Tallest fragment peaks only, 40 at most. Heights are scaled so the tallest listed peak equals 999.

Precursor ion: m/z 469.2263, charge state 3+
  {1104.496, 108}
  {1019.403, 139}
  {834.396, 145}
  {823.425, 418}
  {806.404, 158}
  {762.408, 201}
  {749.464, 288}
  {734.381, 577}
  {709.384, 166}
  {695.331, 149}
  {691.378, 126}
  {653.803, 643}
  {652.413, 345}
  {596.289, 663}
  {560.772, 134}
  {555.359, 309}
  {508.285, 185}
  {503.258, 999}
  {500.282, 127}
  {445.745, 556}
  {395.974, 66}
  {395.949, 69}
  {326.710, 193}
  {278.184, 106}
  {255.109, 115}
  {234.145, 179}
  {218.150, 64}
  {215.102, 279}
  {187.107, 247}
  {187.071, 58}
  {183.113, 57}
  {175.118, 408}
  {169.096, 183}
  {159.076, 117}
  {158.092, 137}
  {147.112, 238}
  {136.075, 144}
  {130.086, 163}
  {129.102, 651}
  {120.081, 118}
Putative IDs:
- VDADDRPEGYLR (prob. 99%)
Mods: none
Protein: Zinc transporter ZIP6 (SLC39A6, A0AAA9TNK4)
Peak labels: y1+ (175.118), y4+ (508.285), y6+ (734.381), y7++ (445.745), y8++ (503.258), y9++ (560.772), y10++ (596.289), y11++ (653.803), b2+ (215.102), y1-NH3+ (158.092), a2+ (187.107), internal DA-CO (159.076), internal DA (187.071), imm Y (136.075)

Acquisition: The sample derives from Bos taurus. Sample conditions: strain: TBL20 (BL20 infected with Theileria annulata Hissar); material: extracellular vesicles from culture supernatant; treatment: Theileria annulata infection; time: 12 hours conditioning; medium: RPMI with 20% EV-depleted fetal calf serum; extract: ultracentrifugation EV pellet, tryptic digest. The sample was digested using trypsin. Data acquired on Q Exactive.